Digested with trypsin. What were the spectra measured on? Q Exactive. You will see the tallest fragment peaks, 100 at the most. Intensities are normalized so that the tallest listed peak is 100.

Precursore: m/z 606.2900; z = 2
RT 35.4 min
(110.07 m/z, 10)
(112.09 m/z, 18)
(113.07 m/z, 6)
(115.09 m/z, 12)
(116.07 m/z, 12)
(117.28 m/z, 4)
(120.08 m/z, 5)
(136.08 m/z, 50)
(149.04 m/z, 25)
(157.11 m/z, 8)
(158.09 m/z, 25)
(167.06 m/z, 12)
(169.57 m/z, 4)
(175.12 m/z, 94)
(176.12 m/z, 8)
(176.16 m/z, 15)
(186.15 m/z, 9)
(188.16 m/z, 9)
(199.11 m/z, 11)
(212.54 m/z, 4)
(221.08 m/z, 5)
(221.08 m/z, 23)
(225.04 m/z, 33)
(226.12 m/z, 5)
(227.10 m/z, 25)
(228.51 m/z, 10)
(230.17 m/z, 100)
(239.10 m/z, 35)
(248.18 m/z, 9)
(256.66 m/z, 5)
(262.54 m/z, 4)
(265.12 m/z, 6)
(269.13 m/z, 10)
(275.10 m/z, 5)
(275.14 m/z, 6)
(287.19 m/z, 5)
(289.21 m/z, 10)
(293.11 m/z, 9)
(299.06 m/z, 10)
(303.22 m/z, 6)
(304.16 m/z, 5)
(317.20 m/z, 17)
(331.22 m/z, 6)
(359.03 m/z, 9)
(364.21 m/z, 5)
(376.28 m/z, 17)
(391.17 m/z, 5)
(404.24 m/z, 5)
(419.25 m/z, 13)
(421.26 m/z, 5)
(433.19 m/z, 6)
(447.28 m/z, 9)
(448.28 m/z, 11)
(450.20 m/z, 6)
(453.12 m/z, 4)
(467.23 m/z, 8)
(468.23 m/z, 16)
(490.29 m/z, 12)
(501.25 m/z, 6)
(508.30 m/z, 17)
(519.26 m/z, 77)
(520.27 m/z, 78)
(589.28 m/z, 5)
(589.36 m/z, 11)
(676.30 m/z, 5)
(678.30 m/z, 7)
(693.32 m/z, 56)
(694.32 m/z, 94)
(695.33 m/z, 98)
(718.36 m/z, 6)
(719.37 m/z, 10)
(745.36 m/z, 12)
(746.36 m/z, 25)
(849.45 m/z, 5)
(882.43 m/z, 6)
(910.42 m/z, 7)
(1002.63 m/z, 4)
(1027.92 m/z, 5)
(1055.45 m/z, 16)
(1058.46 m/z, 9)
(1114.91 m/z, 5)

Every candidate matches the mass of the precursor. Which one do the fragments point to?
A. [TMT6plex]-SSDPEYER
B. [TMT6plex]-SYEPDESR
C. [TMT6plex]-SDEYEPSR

Best fit: A
Per candidate, the matched b and y ions number 8 for A, 2 for B and 2 for C.

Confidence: 99%
Annotated peaks: 112.09 [imm R-NH3], 136.08 [imm Y], 157.11 [y1-H2O], 158.09 [y1-NH3], 175.12 [y1], 230.17 [whole tag], 289.21 [a1], 304.16 [y2], 317.20 [b1], 404.24 [b2], 450.20 [y3-NH3], 467.23 [y3], 501.25 [b3-H2O], 519.26 [b3], 693.32 [y5], 745.36 [b5]